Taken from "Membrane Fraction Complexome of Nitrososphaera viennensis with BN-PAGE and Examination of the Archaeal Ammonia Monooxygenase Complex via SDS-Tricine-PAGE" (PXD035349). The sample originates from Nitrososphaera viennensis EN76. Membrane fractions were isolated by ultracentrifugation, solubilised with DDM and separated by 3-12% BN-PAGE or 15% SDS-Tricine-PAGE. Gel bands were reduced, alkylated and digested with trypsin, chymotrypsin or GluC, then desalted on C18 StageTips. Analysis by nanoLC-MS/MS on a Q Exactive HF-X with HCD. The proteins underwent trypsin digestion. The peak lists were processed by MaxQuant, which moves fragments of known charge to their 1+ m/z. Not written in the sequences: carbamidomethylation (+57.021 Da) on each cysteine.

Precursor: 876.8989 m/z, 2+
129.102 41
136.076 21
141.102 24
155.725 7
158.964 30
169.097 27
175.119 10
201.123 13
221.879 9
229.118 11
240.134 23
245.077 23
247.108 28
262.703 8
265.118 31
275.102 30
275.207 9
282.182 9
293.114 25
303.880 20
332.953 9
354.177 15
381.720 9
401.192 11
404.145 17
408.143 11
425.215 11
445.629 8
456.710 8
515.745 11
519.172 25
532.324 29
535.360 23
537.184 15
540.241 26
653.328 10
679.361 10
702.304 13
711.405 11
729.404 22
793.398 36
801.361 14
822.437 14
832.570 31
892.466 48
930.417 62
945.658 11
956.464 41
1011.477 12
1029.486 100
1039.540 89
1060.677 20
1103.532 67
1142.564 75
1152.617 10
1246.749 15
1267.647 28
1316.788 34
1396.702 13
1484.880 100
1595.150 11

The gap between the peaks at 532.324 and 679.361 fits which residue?
Delta = 147.037; match: methionine (M) with oxidation (residue mass 147.035).

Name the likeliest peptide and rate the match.
EYEDIFYNM[Oxidation]PLFR, 99%

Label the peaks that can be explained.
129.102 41 none
136.076 21 Imm-Y
141.102 24 none
155.725 7 none
158.964 30 none
169.097 27 none
175.119 10 y1
201.123 13 none
221.879 9 none
229.118 11 none
240.134 23 none
245.077 23 none
247.108 28 none
262.703 8 none
265.118 31 a2
275.102 30 b2-H2O
275.207 9 none
282.182 9 none
293.114 25 b2
303.880 20 none
332.953 9 none
354.177 15 none
381.720 9 none
401.192 11 none
404.145 17 b3-H2O
408.143 11 int. YED
425.215 11 none
445.629 8 none
456.710 8 none
515.745 11 none
519.172 25 b4-H2O
532.324 29 y4
535.360 23 none
537.184 15 b4
540.241 26 none
653.328 10 none
679.361 10 y5
702.304 13 none
711.405 11 none
729.404 22 y6-CH4SO
793.398 36 y6
801.361 14 none
822.437 14 none
832.570 31 none
892.466 48 y7-CH4SO
930.417 62 none
945.658 11 none
956.464 41 y7
1011.477 12 none
1029.486 100 none
1039.540 89 y8-CH4SO
1060.677 20 none
1103.532 67 y8
1142.564 75 none
1152.617 10 y9-CH4SO
1246.749 15 none
1267.647 28 y10-CH4SO
1316.788 34 none
1396.702 13 none
1484.880 100 none
1595.150 11 none

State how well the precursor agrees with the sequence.
-1.9 ppm, based on a calculated m/z of 876.9005.

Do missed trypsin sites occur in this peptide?
None were missed.

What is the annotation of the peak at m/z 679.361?
m/z 679.361 is due to y5, that is, the last 5 residues (MPLFR), charge 1+.

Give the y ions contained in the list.
y1, y4, y5, y6, y7 and y8.